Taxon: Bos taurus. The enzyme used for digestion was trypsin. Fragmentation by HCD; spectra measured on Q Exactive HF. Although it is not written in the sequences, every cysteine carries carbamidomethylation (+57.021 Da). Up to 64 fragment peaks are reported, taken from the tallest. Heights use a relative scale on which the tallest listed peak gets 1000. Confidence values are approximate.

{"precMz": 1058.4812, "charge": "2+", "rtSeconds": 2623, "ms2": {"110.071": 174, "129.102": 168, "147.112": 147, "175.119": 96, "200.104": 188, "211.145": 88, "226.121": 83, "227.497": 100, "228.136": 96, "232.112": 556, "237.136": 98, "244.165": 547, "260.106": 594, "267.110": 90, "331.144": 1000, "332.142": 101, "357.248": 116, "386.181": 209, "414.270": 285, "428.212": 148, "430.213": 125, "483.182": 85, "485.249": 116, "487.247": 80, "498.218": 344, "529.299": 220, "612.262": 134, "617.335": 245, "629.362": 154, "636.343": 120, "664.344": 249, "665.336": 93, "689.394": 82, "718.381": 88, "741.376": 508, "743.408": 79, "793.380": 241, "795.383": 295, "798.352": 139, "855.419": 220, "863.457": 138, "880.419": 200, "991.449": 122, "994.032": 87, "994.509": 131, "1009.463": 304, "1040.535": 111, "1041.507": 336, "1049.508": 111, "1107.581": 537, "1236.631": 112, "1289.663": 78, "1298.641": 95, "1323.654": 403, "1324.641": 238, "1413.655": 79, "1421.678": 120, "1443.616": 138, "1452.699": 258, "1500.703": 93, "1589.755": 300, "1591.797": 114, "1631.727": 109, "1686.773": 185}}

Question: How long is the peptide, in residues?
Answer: Length: 20 residues.

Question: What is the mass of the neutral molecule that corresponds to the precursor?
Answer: 2114.948 Da = 2 × (m/z − 1.00728).

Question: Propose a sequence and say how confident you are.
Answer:
  CVAVGESDGSIWNPDGIDPK [high, 98%]

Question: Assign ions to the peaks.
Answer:
- 129.102: y1-H2O
- 147.112: y1
- 228.136: int(AVG)
- 232.112: a2
- 244.165: y2
- 260.106: b2
- 331.144: b3
- 430.213: b4
- 498.218: int(PDGID)
- 529.299: y5
- 741.376: y7
- 855.419: y8
- 1041.507: y9
- 1298.641: y12
- 1413.655: y13
- 1500.703: y14
- 1686.773: y16

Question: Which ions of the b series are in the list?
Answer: b2, b3 and b4.

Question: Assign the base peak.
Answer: The peak at m/z 331.144 is assigned to b3, which represents the first 3 residues (CVA), charge 1+.

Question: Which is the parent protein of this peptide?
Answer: Glutamate dehydrogenase 1, mitochondrial (GLUD1, A0A140T871), residues 330 to 349.